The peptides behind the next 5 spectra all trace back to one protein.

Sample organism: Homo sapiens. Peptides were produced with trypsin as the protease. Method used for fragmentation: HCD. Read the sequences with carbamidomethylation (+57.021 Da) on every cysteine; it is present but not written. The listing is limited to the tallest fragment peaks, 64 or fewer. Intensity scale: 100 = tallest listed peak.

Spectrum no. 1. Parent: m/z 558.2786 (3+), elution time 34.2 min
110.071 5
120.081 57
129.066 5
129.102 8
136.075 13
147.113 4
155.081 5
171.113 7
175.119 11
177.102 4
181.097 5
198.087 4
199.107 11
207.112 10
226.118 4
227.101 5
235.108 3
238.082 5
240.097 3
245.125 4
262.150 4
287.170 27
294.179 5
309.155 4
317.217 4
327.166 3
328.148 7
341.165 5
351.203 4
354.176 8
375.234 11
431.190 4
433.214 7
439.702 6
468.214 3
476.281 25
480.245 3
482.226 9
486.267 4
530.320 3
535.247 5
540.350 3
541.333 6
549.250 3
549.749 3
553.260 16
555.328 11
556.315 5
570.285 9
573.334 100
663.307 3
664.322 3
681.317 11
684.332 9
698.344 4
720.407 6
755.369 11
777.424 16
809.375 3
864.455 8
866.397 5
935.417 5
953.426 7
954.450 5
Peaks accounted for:
ion	m/z
y1	175.12
y2	262.15
y3	375.23
y4	476.28
y5	573.33
y5^2	287.17
y6	720.41
y7	777.42
y8	864.46
b2	199.11
b3	328.15
b5	482.23
b6	553.26
b7	681.32
b8	809.38
b10	953.43
y2-NH3	245.13
y5-H2O	555.33
b2-H2O	181.10
b6-H2O	535.25
b7-H2O	663.31
b10-H2O	935.42
a2	171.11
int. GA	129.07
int. PG	155.08
int. PGA	226.12
int. PE	227.10
int. PGAQ	354.18
Imm-F	120.08
Candidate: TPEPGAQQSGFPTLSR [firm]

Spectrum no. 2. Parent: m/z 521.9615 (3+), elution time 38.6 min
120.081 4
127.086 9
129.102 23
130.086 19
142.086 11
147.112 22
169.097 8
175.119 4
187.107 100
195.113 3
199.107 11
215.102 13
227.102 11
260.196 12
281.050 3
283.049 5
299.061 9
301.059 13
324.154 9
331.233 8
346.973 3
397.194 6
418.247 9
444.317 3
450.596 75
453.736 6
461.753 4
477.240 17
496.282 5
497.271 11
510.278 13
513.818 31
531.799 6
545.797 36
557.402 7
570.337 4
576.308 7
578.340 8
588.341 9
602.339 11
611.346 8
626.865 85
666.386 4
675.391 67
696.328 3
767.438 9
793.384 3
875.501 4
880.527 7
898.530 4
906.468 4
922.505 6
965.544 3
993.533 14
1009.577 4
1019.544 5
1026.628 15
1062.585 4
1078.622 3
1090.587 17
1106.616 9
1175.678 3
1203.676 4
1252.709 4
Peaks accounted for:
ion	m/z
y1	147.11
y2	260.20
y3	331.23
y4	444.32
y5	557.40
y9	1026.63
y9^2	513.82
y10^2	578.34
y11^2	626.87
y11^3	418.25
y12^2	675.39
y12^3	450.60
b2	215.10
y1-H2O	129.10
y1-NH3	130.09
y12-H2O^2	666.39
a2	187.11
int. PP	195.11
int. PT	199.11
int. PE	227.10
int. PPE	324.15
int. PEPTRD	696.33
Candidate: DVPPEPTRDILALK [firm]

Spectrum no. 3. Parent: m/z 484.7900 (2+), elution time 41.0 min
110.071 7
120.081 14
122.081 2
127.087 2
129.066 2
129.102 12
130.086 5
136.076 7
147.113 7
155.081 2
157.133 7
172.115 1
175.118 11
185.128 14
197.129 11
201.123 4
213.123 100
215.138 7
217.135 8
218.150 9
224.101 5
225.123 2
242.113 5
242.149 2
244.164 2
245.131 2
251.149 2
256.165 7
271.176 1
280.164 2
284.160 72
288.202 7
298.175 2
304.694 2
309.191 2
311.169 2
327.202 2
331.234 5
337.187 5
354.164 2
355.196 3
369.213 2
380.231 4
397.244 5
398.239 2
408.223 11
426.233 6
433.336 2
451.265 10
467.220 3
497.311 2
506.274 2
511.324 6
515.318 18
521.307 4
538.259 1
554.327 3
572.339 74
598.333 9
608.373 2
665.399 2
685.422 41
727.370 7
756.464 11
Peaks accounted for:
ion	m/z
y1	147.11
y2	218.15
y3	331.23
y5	515.32
y6	572.34
y7	685.42
y8	756.46
b2	213.12
b3	284.16
b4	397.24
y1-H2O	129.10
y1-NH3	130.09
y2-NH3	201.12
y5-H2O	497.31
y6-H2O	554.33
a2	185.13
a3	256.17
int. GP-CO	127.09
int. GP	155.08
int. GPS-H2O	224.10
int. GPS	242.11
int. ALG	242.15
int. PSL-H2O	280.16
int. PSL	298.18
int. LGPS	355.20
int. PSLA	369.21
Candidate: (ac)-GLALGPSLAK [firm]

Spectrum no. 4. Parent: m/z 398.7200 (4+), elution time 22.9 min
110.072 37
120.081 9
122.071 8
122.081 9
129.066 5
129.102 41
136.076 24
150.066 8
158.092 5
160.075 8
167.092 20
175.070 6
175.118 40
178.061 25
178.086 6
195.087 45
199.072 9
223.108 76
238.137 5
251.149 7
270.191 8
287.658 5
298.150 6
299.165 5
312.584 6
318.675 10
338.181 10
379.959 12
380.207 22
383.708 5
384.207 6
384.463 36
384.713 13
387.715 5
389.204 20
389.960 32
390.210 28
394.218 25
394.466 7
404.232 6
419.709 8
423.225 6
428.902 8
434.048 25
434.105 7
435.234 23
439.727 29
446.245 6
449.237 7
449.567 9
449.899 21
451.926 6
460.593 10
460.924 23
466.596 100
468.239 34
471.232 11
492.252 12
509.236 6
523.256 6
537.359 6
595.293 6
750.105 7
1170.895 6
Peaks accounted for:
ion	m/z
y1	175.12
y2	338.18
y3	435.23
y6^2	389.20
y7^2	439.73
y10^3	428.90
y11^3	466.60
y12^4	384.46
b2	195.09
y1-NH3	158.09
y4-NH3^2	287.66
a2	167.09
precursor-H2O^4	394.22
precursor-NH3^4	394.47
Imm-H	110.07
Imm-Y	136.08
y12^4+i	384.71
Candidate: GHLRLHTGERPYR [firm]

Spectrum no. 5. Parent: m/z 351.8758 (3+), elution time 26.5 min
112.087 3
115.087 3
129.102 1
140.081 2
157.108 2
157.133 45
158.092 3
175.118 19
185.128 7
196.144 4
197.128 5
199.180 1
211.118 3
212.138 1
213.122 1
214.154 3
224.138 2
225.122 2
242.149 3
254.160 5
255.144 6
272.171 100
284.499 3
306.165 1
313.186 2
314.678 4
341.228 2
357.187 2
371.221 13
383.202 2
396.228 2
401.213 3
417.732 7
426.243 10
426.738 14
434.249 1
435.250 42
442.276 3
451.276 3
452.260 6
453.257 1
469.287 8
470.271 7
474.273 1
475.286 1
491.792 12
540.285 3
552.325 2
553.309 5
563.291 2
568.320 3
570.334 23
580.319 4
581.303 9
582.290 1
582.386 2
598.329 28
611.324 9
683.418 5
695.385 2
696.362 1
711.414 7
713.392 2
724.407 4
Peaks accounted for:
ion	m/z
y1	175.12
y2	272.17
y3	401.21
y5^2	314.68
y6^2	371.22
y7^2	435.25
y8^2	491.79
b2	185.13
b3	313.19
y1-H2O	157.11
y1-NH3	158.09
y2-H2O	254.16
y2-NH3	255.14
y3-H2O	383.20
y4-NH3	540.29
y5-NH3	611.32
y5-NH3^2	306.17
y6-NH3	724.41
y7-H2O^2	426.24
y7-NH3^2	426.74
a2	157.13
int. LQ-CO	214.15
int. LQ	242.15
int. LAR	341.23
int. ARE	357.19
int. QLAR	469.29
int. LARE	470.27
Imm-R-NH3	112.09
Candidate: ALQLAREPR [firm]

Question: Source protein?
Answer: Zinc finger protein 408 (ZNF408, Q9H9D4).

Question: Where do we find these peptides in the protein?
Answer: ALQLAREPR (14-22), DVPPEPTRDILALK (42-55), GLALGPSLAK (60-69), TPEPGAQQSGFPTLSR (322-337), GHLRLHTGERPYR (513-525).

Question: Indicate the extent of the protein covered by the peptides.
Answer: The protein has 720 residues and they cover 62 of them (9%).